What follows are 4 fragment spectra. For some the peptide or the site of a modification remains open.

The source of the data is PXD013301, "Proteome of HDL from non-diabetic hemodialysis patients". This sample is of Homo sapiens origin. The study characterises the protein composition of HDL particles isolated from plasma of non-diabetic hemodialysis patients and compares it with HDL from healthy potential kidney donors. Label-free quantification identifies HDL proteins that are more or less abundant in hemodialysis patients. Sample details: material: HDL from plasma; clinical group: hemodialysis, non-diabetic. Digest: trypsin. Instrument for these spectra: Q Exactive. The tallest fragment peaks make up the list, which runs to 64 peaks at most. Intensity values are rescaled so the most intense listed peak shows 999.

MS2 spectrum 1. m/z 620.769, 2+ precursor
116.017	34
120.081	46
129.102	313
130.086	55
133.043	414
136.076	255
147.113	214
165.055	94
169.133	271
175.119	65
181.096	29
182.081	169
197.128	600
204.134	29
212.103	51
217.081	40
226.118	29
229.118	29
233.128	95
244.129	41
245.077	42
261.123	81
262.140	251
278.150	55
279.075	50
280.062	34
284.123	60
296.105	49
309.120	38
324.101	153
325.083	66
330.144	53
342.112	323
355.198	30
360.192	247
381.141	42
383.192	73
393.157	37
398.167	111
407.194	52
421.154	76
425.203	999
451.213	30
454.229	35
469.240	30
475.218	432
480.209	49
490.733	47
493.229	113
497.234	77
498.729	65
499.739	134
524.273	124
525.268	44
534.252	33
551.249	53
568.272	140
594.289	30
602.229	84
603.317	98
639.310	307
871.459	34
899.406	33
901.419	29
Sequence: NPDAVAAPYC(cam)Y
How sure: confident
Theoretical neutral mass: 1239.5230 Da
Explained intensity: 33%
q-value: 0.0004
From protein: Apolipoprotein(a) (LPA, P08519)
Taxon: Homo sapiens
Measured neutral mass: 1239.523 Da
Specificity: one end was not made by the enzyme
Annotation: 182.08 (y1), 342.11 (y2), 602.23 (y4), 212.10 (b2), 398.17 (b4), 497.23 (b5), 568.27 (b6), 639.31 (b7), 324.10 (y2-H2O), 309.12 (b3-H2O), 381.14 (b4-NH3), 480.21 (b5-NH3), 551.25 (b6-NH3), 469.24 (a5), 284.12 (PDA internal), 383.19 (PDAV internal), 421.15 (PYC(cam) internal), 454.23 (PDAVA internal), 525.27 (PDAVAA internal), 133.04 (immonium C(cam)), 136.08 (immonium Y)

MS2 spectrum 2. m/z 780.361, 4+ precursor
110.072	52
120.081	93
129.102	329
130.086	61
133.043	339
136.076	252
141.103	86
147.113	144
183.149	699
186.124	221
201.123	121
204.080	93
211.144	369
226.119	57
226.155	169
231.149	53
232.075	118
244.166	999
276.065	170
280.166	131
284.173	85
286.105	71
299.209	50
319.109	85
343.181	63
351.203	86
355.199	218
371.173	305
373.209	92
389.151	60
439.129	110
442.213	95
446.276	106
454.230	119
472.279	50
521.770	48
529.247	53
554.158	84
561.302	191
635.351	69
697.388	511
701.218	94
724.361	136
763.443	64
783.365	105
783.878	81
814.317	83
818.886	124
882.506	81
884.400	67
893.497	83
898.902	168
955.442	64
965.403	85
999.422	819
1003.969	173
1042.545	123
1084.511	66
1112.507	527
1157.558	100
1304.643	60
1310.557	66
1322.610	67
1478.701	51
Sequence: (cam)-KLFDYC(cam)DIPLC(cam)ASSSFDC(cam)GKPQVEPK
How sure: tentative
Other contenders: K(cam)LFDYC(cam)DIPLC(cam)ASSSFDC(cam)GKPQVEPK, doubtful
Localization is not certain.
From protein: Apolipoprotein(a) (LPA, P08519)
Taxon: Homo sapiens
Measured neutral mass: 3117.415 Da
Annotation under the best match: 147.11 (y1), 244.17 (y2), 373.21 (y3), 472.28 (y4), 697.39 (y6), 882.51 (y8), 1042.55 (y9), 521.77 (y9++), 1157.56 (y10), 1304.64 (y11), 1478.70 (y13), 783.37 (y14++), 818.89 (y15++), 898.90 (y16++), 955.44 (y17++), 1003.97 (y18++), 186.12 (b1), 299.21 (b2), 446.28 (b3), 561.30 (b4), 724.36 (b5), 884.40 (b6), 999.42 (b7), 1112.51 (b8), 129.10 (y1-H2O), 130.09 (y1-NH3), 226.16 (y2-H2O), 355.20 (y3-H2O), 141.10 (b2-H2O++), 1084.51 (a8), 183.15 (IP-CO internal), 204.08 (C(cam)A-CO internal), 211.14 (IP internal), 226.12 (PQ internal), 232.08 (C(cam)A internal), 276.07 (C(cam)D internal), 319.11 (C(cam)AS internal), 371.17 (PLC(cam) internal), 389.15 (C(cam)DI internal), 439.13 (DYC(cam) internal), 442.21 (PLC(cam)A internal), 454.23 (PQVE internal), 529.25 (PLC(cam)AS internal), 554.16 (DYC(cam)D internal), 120.08 (immonium F), 133.04 (immonium C(cam)), 136.08 (immonium Y)

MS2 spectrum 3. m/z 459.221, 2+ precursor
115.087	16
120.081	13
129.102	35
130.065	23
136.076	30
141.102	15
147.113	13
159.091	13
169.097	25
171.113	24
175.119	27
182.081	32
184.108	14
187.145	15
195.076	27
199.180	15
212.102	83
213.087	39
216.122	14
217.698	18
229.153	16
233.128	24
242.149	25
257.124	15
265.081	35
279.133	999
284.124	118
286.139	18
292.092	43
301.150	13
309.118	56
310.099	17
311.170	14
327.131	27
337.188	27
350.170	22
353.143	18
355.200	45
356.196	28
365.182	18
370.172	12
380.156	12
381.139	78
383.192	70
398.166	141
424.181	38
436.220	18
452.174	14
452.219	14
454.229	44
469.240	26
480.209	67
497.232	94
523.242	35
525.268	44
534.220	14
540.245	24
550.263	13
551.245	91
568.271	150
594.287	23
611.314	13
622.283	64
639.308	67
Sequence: NPDAVAAPY
How sure: confident
Theoretical neutral mass: 916.4290 Da
Explained intensity: 78%
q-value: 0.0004
From protein: Apolipoprotein(a) (LPA, P08519)
Taxon: Homo sapiens
Measured neutral mass: 916.427 Da
Specificity: one end was not made by the enzyme
Annotation: 182.08 (y1), 279.13 (y2), 350.17 (y3), 212.10 (b2), 327.13 (b3), 398.17 (b4), 497.23 (b5), 568.27 (b6), 639.31 (b7), 195.08 (b2-NH3), 309.12 (b3-H2O), 380.16 (b4-H2O), 381.14 (b4-NH3), 480.21 (b5-NH3), 550.26 (b6-H2O), 551.25 (b6-NH3), 622.28 (b7-NH3), 184.11 (a2), 370.17 (a4), 469.24 (a5), 611.31 (a7), 141.10 (AP-CO internal), 169.10 (AP internal), 171.11 (AV internal), 213.09 (PD internal), 242.15 (AVA internal), 284.12 (PDA internal), 286.14 (DAV internal), 383.19 (PDAV internal), 454.23 (PDAVA internal), 525.27 (PDAVAA internal), 136.08 (immonium Y)

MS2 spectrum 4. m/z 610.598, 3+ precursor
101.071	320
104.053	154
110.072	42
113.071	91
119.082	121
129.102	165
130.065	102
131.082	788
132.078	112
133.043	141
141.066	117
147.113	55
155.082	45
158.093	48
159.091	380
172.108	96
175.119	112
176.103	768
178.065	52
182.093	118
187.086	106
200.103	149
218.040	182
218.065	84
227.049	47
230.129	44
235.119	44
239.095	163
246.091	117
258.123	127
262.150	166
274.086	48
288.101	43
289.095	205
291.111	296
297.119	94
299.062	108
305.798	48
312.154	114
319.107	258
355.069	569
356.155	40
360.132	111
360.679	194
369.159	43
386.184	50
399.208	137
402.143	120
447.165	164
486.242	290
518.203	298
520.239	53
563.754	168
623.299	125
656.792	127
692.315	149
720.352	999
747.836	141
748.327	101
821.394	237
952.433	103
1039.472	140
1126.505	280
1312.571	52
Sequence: (cam)-TC(cam)QAWSSMTPHSHSR
How sure: fairly confident
Theoretical neutral mass: 1828.7733 Da
Explained intensity: 67%
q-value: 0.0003
From protein: Apolipoprotein(a) (LPA, P08519)
Taxon: Homo sapiens
Measured neutral mass: 1828.772 Da
Annotation: 175.12 (y1), 262.15 (y2), 399.21 (y3), 486.24 (y4), 623.30 (y5), 312.15 (y5++), 720.35 (y6), 360.68 (y6++), 821.39 (y7), 952.43 (y8), 1039.47 (y9), 520.24 (y9++), 1126.51 (y10), 563.75 (y10++), 1312.57 (y11), 656.79 (y11++), 692.32 (y12++), 319.11 (b2), 447.17 (b3), 518.20 (b4), 158.09 (y1-NH3), 747.84 (y13-NH3++), 131.08 (a1), 291.11 (a2), 172.11 (QA-CO internal), 200.10 (QA internal), 230.13 (AW-CO internal), 235.12 (PH internal), 258.12 (AW internal), 289.10 (C(cam)Q internal), 360.13 (C(cam)QA internal), 386.18 (QAW internal), 101.07 (immonium Q), 104.05 (immonium M), 110.07 (immonium H), 133.04 (immonium C(cam)), 159.09 (immonium W)